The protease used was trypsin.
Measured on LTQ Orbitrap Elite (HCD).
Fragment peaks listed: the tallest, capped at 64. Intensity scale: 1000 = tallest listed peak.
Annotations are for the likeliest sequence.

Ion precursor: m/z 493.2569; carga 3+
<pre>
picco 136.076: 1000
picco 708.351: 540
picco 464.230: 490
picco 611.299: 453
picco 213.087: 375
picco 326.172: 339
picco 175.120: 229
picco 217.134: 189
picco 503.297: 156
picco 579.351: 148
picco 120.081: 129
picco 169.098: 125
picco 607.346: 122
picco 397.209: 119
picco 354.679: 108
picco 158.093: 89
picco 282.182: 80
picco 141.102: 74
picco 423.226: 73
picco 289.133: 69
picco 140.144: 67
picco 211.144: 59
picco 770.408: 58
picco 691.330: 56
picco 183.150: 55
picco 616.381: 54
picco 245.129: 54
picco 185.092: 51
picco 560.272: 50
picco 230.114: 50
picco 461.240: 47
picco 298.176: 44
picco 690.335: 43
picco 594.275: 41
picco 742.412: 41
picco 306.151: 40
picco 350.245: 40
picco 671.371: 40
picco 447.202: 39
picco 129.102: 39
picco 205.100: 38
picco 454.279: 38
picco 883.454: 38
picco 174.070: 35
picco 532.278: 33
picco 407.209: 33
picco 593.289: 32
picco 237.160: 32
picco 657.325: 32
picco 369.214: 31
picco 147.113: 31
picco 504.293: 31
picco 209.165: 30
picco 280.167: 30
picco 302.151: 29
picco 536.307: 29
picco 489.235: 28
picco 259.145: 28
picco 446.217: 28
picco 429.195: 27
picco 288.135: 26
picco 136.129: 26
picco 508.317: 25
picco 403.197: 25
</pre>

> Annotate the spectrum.
y(1) = 175.120, y(3) = 407.209, y(4) = 464.230, y(5) = 611.299, y(5)²⁺ = 306.151, y(6) = 708.351, y(6)²⁺ = 354.679, b(2) = 169.098, b(3) = 282.182, b(6) = 607.346, b(7) = 770.408, y(1)-NH3 = 158.093, y(2)-NH3 = 289.133, y(4)-H2O = 446.217, y(4)-NH3 = 447.202, y(5)-H2O = 593.289, y(5)-NH3 = 594.275, y(6)-H2O = 690.335, y(6)-NH3 = 691.330, a(2) = 141.102, a(6) = 579.351, a(7) = 742.412, int(PL-CO) = 183.150, int(PD-CO) = 185.092, int(PL) = 211.144, int(PD) = 213.087, int(PF-CO) = 217.134, int(PF) = 245.129, int(PFG) = 302.151, int(LPD) = 326.172, int(PFGT) = 403.197, int(PLPD) = 423.226, int(PDLY) = 489.235, int(PLPDL) = 536.307, imm F = 120.081, imm Y = 136.076

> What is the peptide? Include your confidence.
APLPDLYPFGTMR
Confidence in the match: firm

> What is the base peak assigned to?
At m/z 136.076: imm Y, corresponding to the immonium ion of tyrosine.

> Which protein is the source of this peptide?
Probable ATP-dependent RNA helicase DDX17 (DDX17, Q92841), residues 69 to 81.